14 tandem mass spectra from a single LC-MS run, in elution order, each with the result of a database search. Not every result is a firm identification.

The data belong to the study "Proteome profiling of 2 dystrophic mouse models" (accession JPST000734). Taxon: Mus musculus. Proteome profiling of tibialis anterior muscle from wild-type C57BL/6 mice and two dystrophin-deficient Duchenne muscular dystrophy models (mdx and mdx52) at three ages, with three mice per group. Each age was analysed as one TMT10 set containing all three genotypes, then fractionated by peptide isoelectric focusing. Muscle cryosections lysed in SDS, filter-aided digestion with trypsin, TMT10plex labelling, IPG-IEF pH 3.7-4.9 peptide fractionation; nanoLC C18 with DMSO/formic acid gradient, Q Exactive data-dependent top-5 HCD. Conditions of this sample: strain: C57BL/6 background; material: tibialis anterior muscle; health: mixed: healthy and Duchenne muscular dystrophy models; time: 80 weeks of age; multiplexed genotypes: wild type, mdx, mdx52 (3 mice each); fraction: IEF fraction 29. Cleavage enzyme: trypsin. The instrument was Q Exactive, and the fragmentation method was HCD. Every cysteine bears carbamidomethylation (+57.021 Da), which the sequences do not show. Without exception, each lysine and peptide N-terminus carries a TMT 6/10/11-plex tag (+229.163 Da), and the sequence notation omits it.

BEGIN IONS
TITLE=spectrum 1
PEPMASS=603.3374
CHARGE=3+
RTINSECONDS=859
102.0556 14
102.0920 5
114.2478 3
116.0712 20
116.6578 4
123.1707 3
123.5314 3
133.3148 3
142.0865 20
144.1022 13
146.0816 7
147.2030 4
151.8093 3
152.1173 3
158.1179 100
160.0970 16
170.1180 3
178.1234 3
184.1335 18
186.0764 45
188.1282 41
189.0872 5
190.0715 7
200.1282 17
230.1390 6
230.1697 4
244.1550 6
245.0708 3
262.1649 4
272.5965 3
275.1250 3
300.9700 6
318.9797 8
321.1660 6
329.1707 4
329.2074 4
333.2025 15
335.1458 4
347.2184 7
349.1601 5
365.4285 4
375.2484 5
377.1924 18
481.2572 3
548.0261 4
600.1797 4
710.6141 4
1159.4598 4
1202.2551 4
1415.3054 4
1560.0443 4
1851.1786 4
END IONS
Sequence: no confident match

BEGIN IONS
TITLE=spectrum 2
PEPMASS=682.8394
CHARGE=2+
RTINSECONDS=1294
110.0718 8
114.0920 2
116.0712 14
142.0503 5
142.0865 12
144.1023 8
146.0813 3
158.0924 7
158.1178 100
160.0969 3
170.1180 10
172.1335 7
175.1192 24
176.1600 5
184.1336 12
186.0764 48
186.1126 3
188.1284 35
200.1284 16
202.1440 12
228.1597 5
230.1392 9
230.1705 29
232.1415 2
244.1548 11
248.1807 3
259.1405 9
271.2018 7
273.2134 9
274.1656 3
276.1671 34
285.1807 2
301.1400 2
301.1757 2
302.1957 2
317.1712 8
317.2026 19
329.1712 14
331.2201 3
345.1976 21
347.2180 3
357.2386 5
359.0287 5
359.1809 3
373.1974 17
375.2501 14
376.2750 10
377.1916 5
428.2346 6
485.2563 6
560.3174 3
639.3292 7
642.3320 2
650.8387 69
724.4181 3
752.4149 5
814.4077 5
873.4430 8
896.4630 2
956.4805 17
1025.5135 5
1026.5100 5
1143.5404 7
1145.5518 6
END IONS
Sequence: DM(+15.99)GPGLGSETR - low, 60%; else another sequence or form - low, 40%
Matched peaks: y1-NH3 (158.0924); y1 (175.1192); cleaved tag (230.1705); y2-NH3 (259.1405); y2 (276.1671); a1 (317.2026); b1 (345.1976); b2-CH4SO (428.2346); b3-CH4SO (485.2563); b5-CH4SO (639.3292); precursor-CH4SO²⁺ (650.8387); b6-CH4SO (752.4149); b7 (873.4430); b8-CH4SO (896.4630); y10-CH4SO (956.4805); b9-CH4SO (1025.5135); b9-CH4SO isotope (1026.5100)

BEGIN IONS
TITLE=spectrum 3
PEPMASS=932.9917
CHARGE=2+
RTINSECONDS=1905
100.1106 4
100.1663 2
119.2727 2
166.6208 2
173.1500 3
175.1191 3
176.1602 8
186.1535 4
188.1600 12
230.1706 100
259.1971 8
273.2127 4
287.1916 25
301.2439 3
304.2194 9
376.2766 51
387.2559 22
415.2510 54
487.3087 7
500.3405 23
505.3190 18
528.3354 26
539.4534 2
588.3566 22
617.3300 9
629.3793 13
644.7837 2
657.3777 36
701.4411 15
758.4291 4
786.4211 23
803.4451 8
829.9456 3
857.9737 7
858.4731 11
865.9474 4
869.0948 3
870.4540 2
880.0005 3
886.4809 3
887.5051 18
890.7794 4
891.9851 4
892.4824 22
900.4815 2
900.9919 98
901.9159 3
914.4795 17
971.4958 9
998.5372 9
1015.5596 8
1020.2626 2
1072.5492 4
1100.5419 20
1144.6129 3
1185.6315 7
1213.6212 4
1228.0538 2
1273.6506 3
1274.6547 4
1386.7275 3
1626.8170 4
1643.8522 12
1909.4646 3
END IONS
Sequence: GQIEEQGELM(+15.99)EK - very high, 99%
Chemical formula: C73[13C]8H135N17[15N]2O28S
Error: +1.9 ppm
Matched peaks: cleaved tag (230.1706); a1 (259.1971); b1 (287.1916); y1 (376.2766); a2 (387.2559); b2 (415.2510); y2-H2O (487.3087); a3 (500.3405); y2 (505.3190); b3 (528.3354); y3-CH4SO (588.3566); a4 (629.3793); b4 (657.3777); y4-CH4SO (701.4411); a5 (758.4291); b5 (786.4211); a6 (886.4809); y6-CH4SO (887.5051); precursor-CH4SO²⁺ (900.9919); b6 (914.4795); b7 (971.4958); y7-CH4SO (1015.5596); a8 (1072.5492); b8 (1100.5419); y8-CH4SO (1144.6129); a9 (1185.6315); b9 (1213.6212); y9-CH4SO (1273.6506); y9-CH4SO isotope (1274.6547); y10-CH4SO (1386.7275)

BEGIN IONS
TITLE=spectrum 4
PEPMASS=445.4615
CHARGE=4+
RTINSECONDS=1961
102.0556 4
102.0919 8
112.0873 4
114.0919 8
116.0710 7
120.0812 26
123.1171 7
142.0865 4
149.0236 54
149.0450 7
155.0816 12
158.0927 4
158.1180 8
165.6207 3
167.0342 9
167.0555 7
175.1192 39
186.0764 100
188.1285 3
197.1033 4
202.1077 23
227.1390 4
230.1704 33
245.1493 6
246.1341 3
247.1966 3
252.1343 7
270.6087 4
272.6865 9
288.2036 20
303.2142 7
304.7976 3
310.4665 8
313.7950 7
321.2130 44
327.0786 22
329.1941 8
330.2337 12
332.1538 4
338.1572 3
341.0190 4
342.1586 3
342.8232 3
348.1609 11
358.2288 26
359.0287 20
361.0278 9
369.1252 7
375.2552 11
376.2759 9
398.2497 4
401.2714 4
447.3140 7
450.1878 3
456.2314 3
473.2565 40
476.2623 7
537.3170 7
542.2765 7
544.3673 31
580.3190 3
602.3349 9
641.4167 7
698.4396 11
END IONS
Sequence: unidentified

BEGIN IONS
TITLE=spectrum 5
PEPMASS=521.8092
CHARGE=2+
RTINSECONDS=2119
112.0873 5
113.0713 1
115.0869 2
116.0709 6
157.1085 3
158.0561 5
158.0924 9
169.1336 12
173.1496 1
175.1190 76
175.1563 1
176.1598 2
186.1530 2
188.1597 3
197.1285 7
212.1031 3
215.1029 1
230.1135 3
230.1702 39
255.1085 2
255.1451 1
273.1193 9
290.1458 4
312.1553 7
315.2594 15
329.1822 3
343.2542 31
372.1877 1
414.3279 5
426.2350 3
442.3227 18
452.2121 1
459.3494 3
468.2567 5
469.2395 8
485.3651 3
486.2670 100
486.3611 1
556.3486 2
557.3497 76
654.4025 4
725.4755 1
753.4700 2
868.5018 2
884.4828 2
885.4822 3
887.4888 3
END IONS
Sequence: LVDPVDR - very high, 99%
Chemical formula: C43[13C]4H80N11[15N]O14
Error: +1.6 ppm
Matched peaks: imm R-NH3 (112.0873); y1-H2O (157.1085); y1-NH3 (158.0924); int(PV-CO) (169.1336); y1 (175.1190); int(PV) (197.1285); int(VD) (215.1029); cleaved tag (230.1702); y2-NH3 (273.1193); y2 (290.1458); int(VDP) (312.1553); a1 (315.2594); b1 (343.2542); y3-NH3 (372.1877); a2 (414.3279); b2 (442.3227); y4-H2O (468.2567); y4-NH3 (469.2395); y4 (486.2670); b3 (557.3497); b4 (654.4025); a5 (725.4755); b5 (753.4700); b6 (868.5018)

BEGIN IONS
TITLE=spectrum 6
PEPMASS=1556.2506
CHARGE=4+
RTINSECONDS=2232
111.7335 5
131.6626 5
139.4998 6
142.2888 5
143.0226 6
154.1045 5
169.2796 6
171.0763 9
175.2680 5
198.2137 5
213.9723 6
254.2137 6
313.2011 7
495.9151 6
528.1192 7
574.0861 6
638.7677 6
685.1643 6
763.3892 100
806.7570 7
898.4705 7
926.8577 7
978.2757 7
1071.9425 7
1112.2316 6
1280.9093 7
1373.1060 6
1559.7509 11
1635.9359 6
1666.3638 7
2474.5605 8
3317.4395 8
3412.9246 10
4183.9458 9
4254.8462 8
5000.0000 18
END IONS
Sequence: not identified

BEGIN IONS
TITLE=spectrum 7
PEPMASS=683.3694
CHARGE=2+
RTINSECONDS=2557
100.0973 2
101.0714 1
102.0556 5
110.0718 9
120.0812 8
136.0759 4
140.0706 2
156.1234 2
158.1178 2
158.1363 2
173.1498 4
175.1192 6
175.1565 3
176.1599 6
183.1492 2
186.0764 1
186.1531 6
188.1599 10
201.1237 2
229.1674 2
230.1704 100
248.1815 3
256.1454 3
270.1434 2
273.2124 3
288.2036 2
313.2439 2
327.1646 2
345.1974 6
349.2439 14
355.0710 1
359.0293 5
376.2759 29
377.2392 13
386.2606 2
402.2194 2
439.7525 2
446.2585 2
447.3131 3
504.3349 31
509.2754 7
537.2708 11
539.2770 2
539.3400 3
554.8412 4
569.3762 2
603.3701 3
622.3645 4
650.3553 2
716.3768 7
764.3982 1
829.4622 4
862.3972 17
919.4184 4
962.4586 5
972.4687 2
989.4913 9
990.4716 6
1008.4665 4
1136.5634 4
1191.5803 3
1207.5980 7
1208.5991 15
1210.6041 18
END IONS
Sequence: no peptide assigned

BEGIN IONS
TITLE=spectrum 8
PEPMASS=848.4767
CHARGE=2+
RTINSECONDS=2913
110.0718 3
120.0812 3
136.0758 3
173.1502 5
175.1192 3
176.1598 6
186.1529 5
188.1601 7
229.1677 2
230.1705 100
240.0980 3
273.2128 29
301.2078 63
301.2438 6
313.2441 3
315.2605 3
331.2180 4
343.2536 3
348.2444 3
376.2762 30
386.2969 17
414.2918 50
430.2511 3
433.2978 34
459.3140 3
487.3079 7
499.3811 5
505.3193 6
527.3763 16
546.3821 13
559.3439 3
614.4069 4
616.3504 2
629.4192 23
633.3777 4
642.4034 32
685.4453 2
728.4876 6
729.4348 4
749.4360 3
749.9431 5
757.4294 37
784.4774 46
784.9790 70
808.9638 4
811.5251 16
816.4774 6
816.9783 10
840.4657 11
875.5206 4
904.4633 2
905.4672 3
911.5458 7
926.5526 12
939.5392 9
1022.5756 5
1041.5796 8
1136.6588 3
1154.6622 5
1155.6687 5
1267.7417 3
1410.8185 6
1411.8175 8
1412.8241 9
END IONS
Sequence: AILDDM(+15.99)VM(+15.99)LGK - very high, 99%
Chemical formula: C68[13C]8H132N14[15N]2O22S2
Error: +2.1 ppm
Matched peaks: cleaved tag (230.1705); a1 (273.2128); b1 (301.2078); y1 (376.2762); a2 (386.2969); b2 (414.2918); y2 (433.2978); a3 (499.3811); b3 (527.3763); y3 (546.3821); a4 (614.4069); y4-CH4SO (629.4192); b4 (642.4034); y5-CH4SO (728.4876); a5 (729.4348); b5 (757.4294); precursor-CH4SO²⁺ (816.4774); precursor-CH4SO²⁺ isotope (816.9783); b6-CH4SO (840.4657); y6-CH4SO (875.5206); b6 (904.4633); b6 isotope (905.4672); b7-CH4SO (939.5392)

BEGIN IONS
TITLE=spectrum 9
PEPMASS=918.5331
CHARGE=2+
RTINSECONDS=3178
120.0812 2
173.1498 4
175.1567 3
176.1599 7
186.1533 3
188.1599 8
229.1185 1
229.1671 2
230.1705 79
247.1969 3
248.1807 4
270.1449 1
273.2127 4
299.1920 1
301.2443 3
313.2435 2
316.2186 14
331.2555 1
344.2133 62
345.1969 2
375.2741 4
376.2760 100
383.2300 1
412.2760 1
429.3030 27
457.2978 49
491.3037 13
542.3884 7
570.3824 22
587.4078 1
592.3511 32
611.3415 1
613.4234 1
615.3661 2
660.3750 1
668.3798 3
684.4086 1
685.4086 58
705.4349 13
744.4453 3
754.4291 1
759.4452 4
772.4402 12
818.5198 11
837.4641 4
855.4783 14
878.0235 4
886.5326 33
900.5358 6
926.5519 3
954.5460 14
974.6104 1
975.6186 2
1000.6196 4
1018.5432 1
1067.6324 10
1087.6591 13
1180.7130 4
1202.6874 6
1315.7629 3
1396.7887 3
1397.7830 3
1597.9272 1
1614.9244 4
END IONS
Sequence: NLLDSM(+15.99)VLITDK - very high, 99%
Chemical formula: C75[13C]8H144N16[15N]2O25S
Error: +2.0 ppm
Matched peaks: int(LD) (229.1185); cleaved tag (230.1705); a1 (316.2186); b1 (344.2133); y1 (376.2760); a2 (429.3030); b2 (457.2978); y2 (491.3037); a3 (542.3884); b3 (570.3824); y3 (592.3511); b4-NH3 (668.3798); b4 (685.4086); y4 (705.4349); a5 (744.4453); b5-H2O (754.4291); b5 (772.4402); y5 (818.5198); b6-CH4SO (855.4783); precursor-CH4SO²⁺ (886.5326); b7-CH4SO (954.5460); y7-CH4SO (1000.6196); b7 (1018.5432); b8-CH4SO (1067.6324); y8-CH4SO (1087.6591); b9-CH4SO (1180.7130); y9-CH4SO (1202.6874); y10-CH4SO (1315.7629); b11-CH4SO (1396.7887); b11-CH4SO isotope (1397.7830)

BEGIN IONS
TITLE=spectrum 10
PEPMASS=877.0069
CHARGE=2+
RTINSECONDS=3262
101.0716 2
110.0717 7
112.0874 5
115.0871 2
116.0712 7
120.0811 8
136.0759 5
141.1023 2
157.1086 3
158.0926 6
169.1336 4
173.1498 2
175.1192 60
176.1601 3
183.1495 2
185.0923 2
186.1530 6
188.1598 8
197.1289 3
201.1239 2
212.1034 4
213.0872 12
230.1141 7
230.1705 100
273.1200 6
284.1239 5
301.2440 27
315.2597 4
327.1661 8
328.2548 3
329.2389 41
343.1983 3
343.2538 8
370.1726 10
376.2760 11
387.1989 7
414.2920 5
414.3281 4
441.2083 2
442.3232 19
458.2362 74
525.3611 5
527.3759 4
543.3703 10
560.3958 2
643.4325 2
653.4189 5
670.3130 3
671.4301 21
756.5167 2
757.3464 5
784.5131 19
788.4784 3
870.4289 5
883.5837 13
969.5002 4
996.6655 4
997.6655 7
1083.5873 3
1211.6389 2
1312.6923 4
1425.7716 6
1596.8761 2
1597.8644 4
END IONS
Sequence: VLTQLVLSPDAPDR - very high, 99%
Chemical formula: C75[13C]4H134N19[15N]O24
Error: +0.5 ppm
Matched peaks: imm Q (101.0716); imm R-NH3 (112.0874); y1-H2O (157.1086); y1-NH3 (158.0926); y1 (175.1192); int(SP) (185.0923); int(LS) (201.1239); int(TQ-H2O) (212.1034); int(PD) (213.0872); int(TQ) (230.1141); cleaved tag (230.1705); y2-NH3 (273.1200); int(PDA) (284.1239); a1 (301.2440); b1 (329.2389); int(LTQ) (343.1983); y3-NH3 (370.1726); y3 (387.1989); a2 (414.3281); y4-NH3 (441.2083); b2 (442.3232); y4 (458.2362); b3-H2O (525.3611); b3 (543.3703); a4 (643.4325); b4-H2O (653.4189); y6 (670.3130); b4 (671.4301); a5 (756.5167); y7 (757.3464); b5 (784.5131); y8 (870.4289); b6 (883.5837); y9 (969.5002); b7 (996.6655)

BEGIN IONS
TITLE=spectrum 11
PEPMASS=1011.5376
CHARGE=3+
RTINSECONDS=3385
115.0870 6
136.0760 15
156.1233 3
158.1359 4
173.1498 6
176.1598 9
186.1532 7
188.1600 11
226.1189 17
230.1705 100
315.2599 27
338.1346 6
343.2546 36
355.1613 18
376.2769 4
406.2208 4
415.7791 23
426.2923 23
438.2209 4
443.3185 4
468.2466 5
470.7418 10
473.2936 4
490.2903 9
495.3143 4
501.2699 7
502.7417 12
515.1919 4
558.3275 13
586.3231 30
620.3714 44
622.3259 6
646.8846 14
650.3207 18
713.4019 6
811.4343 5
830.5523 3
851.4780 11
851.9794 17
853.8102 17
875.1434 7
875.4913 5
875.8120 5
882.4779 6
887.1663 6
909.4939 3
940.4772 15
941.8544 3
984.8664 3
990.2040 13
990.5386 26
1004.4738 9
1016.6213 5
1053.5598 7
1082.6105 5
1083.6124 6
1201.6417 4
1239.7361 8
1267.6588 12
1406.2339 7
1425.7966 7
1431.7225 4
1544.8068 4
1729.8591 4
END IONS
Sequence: LM(+15.99)CPQEIVDYIADKKDVYE - high, 90%
Chemical formula: C127[13C]12H221N26[15N]3O41S2
Error: +1.8 ppm
Matched peaks: imm Y (136.0760); cleaved tag (230.1705); a1 (315.2599); b1 (343.2546); int(PQE) (355.1613); b2-CH4SO (426.2923); int(PQEI) (468.2466); b2 (490.2903); int(CPQE) (515.1919); b3-CH4SO (586.3231); y6²⁺ (620.3714); a3 (622.3259); b3 (650.3207); y8²⁺ (713.4019); b5-CH4SO (811.4343); int(DKK) (830.5523); y10²⁺ (851.4780); y10²⁺ isotope (851.9794); y5 (882.4779); b6-CH4SO (940.4772); precursor-CH4SO³⁺ (990.2040); precursor-CH4SO³⁺ isotope (990.5386); b6 (1004.4738); b7-CH4SO (1053.5598); y6 (1239.7361); b9-CH4SO (1267.6588); y8 (1425.7966); b13-CH4SO (1729.8591)

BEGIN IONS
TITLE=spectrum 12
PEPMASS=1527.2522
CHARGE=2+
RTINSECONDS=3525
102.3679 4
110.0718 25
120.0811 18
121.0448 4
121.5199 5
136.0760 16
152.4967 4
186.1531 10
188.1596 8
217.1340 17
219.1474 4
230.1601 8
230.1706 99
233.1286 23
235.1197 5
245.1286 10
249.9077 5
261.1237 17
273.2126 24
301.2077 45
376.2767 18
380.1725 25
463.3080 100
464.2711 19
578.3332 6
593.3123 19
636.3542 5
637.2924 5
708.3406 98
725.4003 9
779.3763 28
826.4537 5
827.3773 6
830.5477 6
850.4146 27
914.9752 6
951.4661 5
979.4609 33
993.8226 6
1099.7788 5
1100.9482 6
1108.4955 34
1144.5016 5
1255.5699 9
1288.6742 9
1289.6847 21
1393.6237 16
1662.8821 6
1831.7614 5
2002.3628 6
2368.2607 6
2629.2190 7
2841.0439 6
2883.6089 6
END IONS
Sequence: AYEDAAEEFHPYIPFFATFDSK - very high, 99%
Chemical formula: C140[13C]8H203N27[15N]2O41
Error: -0.1 ppm
Matched peaks: imm H (110.0718); imm F (120.0811); imm Y (136.0760); int(PF-CO) (217.1340); cleaved tag (230.1706); int(PY-CO) (233.1286); int(HP) (235.1197); int(PF) (245.1286); int(PY) (261.1237); a1 (273.2126); b1 (301.2077); y1 (376.2767); y2 (463.3080); b2 (464.2711); y3 (578.3332); b3 (593.3123); b4 (708.3406); y4 (725.4003); b5 (779.3763); y5 (826.4537); b6 (850.4146); a7 (951.4661); b7 (979.4609); b8 (1108.4955); b9 (1255.5699); y9 (1288.6742)

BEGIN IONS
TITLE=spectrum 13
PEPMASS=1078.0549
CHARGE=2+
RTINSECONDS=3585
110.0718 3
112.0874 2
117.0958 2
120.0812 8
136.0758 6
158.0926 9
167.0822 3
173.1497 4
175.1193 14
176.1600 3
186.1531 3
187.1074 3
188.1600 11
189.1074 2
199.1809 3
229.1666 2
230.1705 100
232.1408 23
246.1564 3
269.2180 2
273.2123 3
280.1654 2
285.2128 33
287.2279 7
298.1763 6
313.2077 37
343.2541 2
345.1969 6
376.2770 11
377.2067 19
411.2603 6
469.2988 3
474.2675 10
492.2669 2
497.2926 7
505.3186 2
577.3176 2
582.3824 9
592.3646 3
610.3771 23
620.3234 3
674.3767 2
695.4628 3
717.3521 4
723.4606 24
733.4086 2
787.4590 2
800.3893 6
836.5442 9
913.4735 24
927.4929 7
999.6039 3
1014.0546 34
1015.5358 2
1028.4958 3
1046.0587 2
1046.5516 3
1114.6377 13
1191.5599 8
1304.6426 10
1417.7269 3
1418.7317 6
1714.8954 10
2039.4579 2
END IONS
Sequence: M(+15.99)PSLIIYDIM(+15.99)NELEGR - high, 90%
Chemical formula: C91[13C]4H156N21[15N]O30S2
Error: +2.3 ppm
Matched peaks: imm R-NH3 (112.0874); imm Y (136.0758); y1-NH3 (158.0926); y1 (175.1193); cleaved tag (230.1705); y2 (232.1408); b1 (377.2067); b3-CH4SO (497.2926); b4-CH4SO (610.3771); b4 (674.3767); y6 (717.3521); b5-CH4SO (723.4606); b5 (787.4590); y7-CH4SO (800.3893); b6-CH4SO (836.5442); y8-CH4SO (913.4735); b7-CH4SO (999.6039); y9-CH4SO (1028.4958); precursor-CH4SO²⁺ (1046.0587); precursor-CH4SO²⁺ isotope (1046.5516); b8-CH4SO (1114.6377); y10-CH4SO (1191.5599); y11-CH4SO (1304.6426); y12-CH4SO (1417.7269); y15-CH4SO (1714.8954)

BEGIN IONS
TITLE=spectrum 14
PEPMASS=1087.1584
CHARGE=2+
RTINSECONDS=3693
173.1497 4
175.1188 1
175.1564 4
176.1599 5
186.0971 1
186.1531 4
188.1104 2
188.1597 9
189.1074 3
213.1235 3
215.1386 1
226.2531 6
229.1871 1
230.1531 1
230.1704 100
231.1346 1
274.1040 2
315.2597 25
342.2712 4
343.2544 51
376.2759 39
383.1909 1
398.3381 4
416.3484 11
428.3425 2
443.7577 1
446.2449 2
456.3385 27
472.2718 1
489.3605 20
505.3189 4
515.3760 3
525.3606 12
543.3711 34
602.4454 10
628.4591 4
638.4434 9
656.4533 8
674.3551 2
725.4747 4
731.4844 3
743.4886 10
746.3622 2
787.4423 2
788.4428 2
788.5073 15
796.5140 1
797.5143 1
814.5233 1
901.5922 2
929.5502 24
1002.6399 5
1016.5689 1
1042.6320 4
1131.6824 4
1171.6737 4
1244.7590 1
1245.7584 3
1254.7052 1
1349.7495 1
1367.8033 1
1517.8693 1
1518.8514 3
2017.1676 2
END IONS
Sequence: ILSISADIETIGEILK - very high, 99%
Chemical formula: C93[13C]8H175N19[15N]2O30
Error: -0.0 ppm
Matched peaks: int(TI) (215.1386); cleaved tag (230.1704); int(SAD) (274.1040); a1 (315.2597); b1 (343.2544); y1 (376.2759); a2 (428.3425); b2 (456.3385); y2 (489.3605); a3 (515.3760); b3-H2O (525.3606); b3 (543.3711); y3 (602.4454); a4 (628.4591); b4-H2O (638.4434); b4 (656.4533); b5-H2O (725.4747); y4 (731.4844); b5 (743.4886); y5 (788.5073); b6-H2O (796.5140); b6 (814.5233); y6 (901.5922); b7 (929.5502); y7 (1002.6399); b8 (1042.6320); y8 (1131.6824); b9 (1171.6737); y9 (1244.7590); b10-H2O (1254.7052); b11-H2O (1367.8033); y12 (1517.8693)